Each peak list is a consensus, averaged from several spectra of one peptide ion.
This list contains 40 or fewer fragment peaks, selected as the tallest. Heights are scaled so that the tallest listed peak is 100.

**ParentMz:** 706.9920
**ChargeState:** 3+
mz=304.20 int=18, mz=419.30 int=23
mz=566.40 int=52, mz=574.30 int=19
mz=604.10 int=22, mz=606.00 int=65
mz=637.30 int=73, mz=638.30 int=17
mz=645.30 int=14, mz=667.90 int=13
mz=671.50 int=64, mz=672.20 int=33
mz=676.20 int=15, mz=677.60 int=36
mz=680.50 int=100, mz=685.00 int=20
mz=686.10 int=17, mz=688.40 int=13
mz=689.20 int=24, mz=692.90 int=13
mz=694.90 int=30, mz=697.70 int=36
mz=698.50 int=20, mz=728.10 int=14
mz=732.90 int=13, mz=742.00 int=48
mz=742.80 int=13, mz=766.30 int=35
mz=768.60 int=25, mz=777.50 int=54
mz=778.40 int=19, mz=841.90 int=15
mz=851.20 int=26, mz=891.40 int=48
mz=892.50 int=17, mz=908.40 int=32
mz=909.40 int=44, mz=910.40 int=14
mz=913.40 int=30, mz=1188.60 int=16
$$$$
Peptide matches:
#1 EESVHIDVPAEFEAFDER, probability 0.90
Modifications: none
Chemical formula: C93H135N23O34
From protein: Uncharacterized RNA-binding protein P16F5.06 (SPBP16F5.06, Q9HFE6)
Protein's organism: Schizosaccharomyces pombe
Marked peaks: 637.30 is y(5), 606.00 is y(10)++, 777.50 is b(14)++, 566.40 is y(4), 742.00 is b(13)++, 891.40 is b(8)-H2O, 909.40 is b(8), 677.60 is b(12)++, 766.30 is y(6), 908.40 is b(16)++, 913.40 is y(7), 851.20 is b(15)++, 419.30 is y(3), 604.10 is b(11)++, 304.20 is y(2), 638.30 is y(5) iso1, 892.50 is b(8)-H2O iso1, 1188.60 is b(11)-H2O, 841.90 is b(15)-H2O++, 910.40 is b(8) iso1, 732.90 is b(13)-H2O++

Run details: Material from Schizosaccharomyces pombe was analysed. The experiment used CID for fragmentation. Fragment m/z values are accurate only to about 0.5.